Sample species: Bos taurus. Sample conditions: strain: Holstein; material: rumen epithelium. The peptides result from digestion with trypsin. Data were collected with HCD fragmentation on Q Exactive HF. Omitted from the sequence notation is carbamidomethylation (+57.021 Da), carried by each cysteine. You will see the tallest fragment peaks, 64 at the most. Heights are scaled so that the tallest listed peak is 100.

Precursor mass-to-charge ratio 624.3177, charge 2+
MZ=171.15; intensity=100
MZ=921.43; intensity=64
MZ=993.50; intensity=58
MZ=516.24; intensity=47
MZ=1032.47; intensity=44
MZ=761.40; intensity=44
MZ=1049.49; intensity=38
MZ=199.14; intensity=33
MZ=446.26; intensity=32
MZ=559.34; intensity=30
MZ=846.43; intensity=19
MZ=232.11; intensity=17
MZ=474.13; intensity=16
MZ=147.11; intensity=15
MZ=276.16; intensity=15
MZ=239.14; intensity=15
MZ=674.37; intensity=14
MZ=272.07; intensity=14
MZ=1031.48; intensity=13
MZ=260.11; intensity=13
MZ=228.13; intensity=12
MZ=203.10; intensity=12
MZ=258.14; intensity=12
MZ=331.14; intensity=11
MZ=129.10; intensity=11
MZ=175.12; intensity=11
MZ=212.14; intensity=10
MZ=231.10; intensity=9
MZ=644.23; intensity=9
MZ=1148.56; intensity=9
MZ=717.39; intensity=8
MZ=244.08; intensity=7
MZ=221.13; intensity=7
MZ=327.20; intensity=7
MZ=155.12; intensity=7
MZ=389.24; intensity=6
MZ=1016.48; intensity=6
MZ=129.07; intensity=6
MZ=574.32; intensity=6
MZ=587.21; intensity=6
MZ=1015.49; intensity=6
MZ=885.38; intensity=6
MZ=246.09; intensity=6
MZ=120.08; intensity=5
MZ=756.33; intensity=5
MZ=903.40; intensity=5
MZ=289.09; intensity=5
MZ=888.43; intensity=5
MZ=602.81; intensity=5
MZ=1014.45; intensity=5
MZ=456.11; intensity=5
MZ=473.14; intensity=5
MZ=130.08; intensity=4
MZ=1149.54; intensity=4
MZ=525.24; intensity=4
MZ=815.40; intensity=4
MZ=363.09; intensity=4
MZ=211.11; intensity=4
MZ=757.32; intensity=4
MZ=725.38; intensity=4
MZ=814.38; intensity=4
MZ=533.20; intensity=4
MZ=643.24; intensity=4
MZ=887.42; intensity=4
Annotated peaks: y1+ 147.11 | y2+ 276.16 | y3+ 389.24 | y4+ 446.26 | y5+ 559.34 | y6+ 674.37 | y7+ 761.40 | y8+ 921.43 | y9+ 1049.49 | y10+ 1148.56 | b2+ 199.14 | b3+ 327.20 | y1-H2O+ 129.10 | y1-NH3+ 130.08 | y2-H2O+ 258.14 | y9-H2O+ 1031.48 | y9-NH3+ 1032.47 | y9-H2O++ 516.24 | a2+ 171.15 | int VQ 228.13 | int QC 289.09 | int CSD 363.09
Sequence: VVQCSDLGLEK - very strong
Mods: only the fixed ones; Chemical formula: C52H90N14O19S; Theoretical neutral mass: 1246.6227 Da; Precursor error: -1.5 ppm; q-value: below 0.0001; Source protein: Decorin (DCN, P21793); Location: 65-75; Protein's organism: Bos taurus; Measured neutral mass: 1246.621 Da; Order not fixed by the main ion series: none